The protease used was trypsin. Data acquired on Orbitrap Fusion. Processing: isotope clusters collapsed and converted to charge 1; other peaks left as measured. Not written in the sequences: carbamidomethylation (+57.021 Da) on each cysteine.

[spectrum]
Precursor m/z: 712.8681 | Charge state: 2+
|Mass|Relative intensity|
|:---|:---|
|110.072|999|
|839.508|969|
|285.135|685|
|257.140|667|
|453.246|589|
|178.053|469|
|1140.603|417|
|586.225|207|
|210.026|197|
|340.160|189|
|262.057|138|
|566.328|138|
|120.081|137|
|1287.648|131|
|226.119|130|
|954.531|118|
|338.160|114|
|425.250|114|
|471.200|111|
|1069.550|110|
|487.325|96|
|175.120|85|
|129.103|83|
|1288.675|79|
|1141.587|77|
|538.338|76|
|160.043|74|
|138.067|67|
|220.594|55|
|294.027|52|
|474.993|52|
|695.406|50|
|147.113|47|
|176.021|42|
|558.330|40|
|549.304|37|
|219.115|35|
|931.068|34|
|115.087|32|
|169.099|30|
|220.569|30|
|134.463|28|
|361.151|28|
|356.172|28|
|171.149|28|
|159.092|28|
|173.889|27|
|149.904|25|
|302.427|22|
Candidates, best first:
1) HFADDPAIVGGVAR [0.99]
Modifications: none | Molecular formula: C63H97N19O19 | Precursor mass error: +0.6 ppm | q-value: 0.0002 | Neutral mass: 1423.722 Da
Peak annotations:
110.072: immonium H
120.081: immonium F
169.099: int(PA)
175.120: y1
219.115: int(FA)
257.140: a2
285.135: b2
338.160: b3-H2O
356.172: b3
471.200: b4
558.330: y6
586.225: b5
839.508: y9
954.531: y10
1069.550: y11
1140.603: y12
1287.648: y13